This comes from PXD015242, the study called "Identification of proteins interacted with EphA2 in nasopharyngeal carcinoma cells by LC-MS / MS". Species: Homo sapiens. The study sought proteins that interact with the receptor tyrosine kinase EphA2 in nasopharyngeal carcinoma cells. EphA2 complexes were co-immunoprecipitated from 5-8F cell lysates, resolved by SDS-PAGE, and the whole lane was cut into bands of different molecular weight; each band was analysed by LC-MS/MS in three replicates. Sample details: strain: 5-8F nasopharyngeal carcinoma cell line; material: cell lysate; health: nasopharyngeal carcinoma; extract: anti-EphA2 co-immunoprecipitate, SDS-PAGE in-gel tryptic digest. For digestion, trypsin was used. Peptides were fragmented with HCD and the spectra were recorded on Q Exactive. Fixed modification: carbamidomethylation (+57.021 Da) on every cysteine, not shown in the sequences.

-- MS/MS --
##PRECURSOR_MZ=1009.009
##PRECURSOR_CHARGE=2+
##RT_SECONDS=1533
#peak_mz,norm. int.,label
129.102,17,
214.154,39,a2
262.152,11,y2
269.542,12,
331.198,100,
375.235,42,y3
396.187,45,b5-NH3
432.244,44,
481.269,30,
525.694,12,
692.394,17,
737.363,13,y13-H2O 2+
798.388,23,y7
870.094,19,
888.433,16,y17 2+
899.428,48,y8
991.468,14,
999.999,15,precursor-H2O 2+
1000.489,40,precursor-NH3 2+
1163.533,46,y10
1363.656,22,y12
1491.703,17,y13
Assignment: QIGGGIQSITYTHNGDISR (0.90)
Matched intensity: 59%
Bond coverage: 8 of 18
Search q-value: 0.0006
Measured neutral mass: 2016.003 Da
Residues whose order the peaks leave open: Q1-I2, G3-I6, S8-I9, T10-Y11, H13-D16, S18-R19